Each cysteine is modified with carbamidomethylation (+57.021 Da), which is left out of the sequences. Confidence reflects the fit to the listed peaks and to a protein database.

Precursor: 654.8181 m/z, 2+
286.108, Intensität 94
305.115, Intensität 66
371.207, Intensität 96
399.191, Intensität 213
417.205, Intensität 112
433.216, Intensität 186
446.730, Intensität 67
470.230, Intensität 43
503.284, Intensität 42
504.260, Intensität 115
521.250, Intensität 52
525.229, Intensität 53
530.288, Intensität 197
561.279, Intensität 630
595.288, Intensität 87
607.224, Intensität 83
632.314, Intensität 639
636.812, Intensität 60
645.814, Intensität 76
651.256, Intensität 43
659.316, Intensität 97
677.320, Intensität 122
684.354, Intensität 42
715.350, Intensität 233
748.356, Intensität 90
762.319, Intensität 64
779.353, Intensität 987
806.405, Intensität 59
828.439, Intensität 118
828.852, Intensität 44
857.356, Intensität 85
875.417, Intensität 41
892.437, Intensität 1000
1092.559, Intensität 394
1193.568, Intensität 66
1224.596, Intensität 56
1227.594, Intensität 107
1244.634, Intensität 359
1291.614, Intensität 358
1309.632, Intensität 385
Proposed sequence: TDSILM(ox)AGAGNSR
Confidence: 0.99
Modified residues: oxidation on M6
Theoretical neutral mass: 1307.6140 Da
Error: +5.9 ppm
Bonds covered: 7 of 12
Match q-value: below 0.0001
Source protein: Methyltransferase protein 13 (AM587_10002825, W2HLM7)
Protein's organism: Phytophthora nicotianae
Precursor neutral mass: 1307.622 Da
Fragment ions: 892.437 [y9], 779.353 [y8], 632.314 [y7], 561.279 [y6], 1092.559 [y11], 715.350 [y8-CH4SO], 399.191 [b4-H2O], 530.288 [b5], 433.216 [y4], 677.320 [b6], 828.439 [y9-CH4SO], 504.260 [y5], 417.205 [b4], 659.316 [b6-H2O], 286.108 [b3-H2O], 748.356 [b7], 595.288 [y12-H2O²⁺], 645.814 [precursor-H2O²⁺], 446.730 [y9²⁺], 762.319 [y8-NH3], 875.417 [y9-NH3]

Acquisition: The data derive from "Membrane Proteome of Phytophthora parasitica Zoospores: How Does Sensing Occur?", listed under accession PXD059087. Sample species: Phytophthora nicotianae. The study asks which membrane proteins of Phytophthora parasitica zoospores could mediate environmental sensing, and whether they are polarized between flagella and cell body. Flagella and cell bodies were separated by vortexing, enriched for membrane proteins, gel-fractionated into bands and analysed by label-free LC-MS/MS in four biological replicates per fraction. Conditions of this sample: material: zoospore flagella membrane fraction; time: zoospore stage; medium: V8 liquid medium, then 2% water agar for 7 days, zoospores released in water; extract: membrane-enriched (Mem-PER), SDS-PAGE gel band in-gel tryptic digest. Peptides were produced with trypsin as the protease. What were the spectra measured on? timsTOF Pro.